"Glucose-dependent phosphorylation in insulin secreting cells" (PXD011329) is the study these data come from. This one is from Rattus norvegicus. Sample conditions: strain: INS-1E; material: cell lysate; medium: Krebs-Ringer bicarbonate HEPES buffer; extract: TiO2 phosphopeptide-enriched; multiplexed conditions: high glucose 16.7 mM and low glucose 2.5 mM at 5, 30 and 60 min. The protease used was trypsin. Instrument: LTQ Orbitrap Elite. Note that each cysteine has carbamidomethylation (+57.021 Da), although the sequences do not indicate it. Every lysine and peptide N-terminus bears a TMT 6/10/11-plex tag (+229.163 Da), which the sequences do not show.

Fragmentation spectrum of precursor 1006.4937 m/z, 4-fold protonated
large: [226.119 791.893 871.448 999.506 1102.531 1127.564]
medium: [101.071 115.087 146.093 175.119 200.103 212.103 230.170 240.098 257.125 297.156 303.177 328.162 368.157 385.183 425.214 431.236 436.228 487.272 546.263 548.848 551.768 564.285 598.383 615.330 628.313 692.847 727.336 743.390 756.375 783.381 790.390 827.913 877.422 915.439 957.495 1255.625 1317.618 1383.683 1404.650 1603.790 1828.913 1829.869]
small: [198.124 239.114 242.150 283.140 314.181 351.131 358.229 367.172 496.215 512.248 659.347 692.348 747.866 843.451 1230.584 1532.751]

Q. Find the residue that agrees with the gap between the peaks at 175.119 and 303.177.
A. A difference of 128.058 is observed; it matches glutamine (Q), residue mass 128.059.

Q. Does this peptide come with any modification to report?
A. Modifications to report: none.

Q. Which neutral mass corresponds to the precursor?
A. From (m/z − 1.00728) × 4 we get 4021.946 Da.

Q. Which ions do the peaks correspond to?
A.
175.119	y1
303.177	y2
431.236	y3
546.263	y4
659.347	y5
790.390	y6
877.422	y7
1102.531	y9
551.768	y9 2+
1230.584	y10
1317.618	y11
1404.650	y12
358.229	b1
487.272	b2
615.330	b3
743.390	b4
871.448	b5
999.506	b6
1127.564	b7
1255.625	b8
1383.683	b9
843.451	a5
198.124	internal-PQ-CO
200.103	internal-QA
226.119	internal-PQ
242.150	internal-AAV
257.125	internal-QQ
297.156	internal-APQ
328.162	internal-QQA
385.183	internal-QQQ
425.214	internal-PQAQ
512.248	internal-PQAQS
101.071	immonium Q
230.170	tag ion

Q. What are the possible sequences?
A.
  QEQQQQQQQQAAAVAAASAPQAQSSQPQSMLDQQR, probability 99%